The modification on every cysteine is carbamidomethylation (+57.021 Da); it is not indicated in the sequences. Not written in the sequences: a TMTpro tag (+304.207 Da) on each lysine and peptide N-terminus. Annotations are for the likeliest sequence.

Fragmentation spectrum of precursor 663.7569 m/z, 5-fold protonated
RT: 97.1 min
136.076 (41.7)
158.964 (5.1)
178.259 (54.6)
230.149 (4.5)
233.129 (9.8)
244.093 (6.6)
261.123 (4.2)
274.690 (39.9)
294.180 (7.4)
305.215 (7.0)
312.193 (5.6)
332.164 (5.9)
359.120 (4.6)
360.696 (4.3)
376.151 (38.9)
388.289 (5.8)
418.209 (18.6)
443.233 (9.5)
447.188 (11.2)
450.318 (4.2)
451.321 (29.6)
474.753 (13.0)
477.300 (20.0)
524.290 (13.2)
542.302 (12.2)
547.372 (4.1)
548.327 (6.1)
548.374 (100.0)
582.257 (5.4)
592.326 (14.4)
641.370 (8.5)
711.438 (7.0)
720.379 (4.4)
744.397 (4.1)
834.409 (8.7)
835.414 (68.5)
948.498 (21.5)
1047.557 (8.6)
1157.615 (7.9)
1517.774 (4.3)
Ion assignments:
451.321	y1 +K
548.374	y2 +P
274.690	y2++
711.438	y3 +Y
1157.615	y7
477.300	b2 +TA
592.326	b3 +D
720.379	b4 +Q
835.414	b5 +D
948.498	b6 +L
1047.557	b7 +V
1517.774	b12
233.129	int(PY-CO)
244.093	int(DQ)
261.123	int(PY)
294.180	int(PLT-H2O)
312.193	int(PLT)
332.164	int(TMV)
359.120	int(DQD)
376.151	int(PYD)
443.233	int(PLTM)
447.188	int(PYDA)
542.302	int(PLTMV)
641.370	int(PLTMVV)
136.076	immonium Y
305.215	cleaved tag
Top candidate: TADQDLVVDAGQPLTMVVPYDAYPK (good)
PTMs: only the fixed ones; Formula: C137[13C]14H238N30[15N]4O46S; Calculated monoisotopic mass: 3313.7401 Da; Mass error: +2.4 ppm; Bonds covered: 11 of 24; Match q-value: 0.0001; Stretches of unproven order: T1-A2, V8-Q12, P13-V18, P19-A22

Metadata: The origin of the sample is Mus musculus. Conditions of this sample: material: heart. Proteolysis was carried out with trypsin. Mass spectrometer: Orbitrap Fusion Lumos. Fragmentation method: HCD.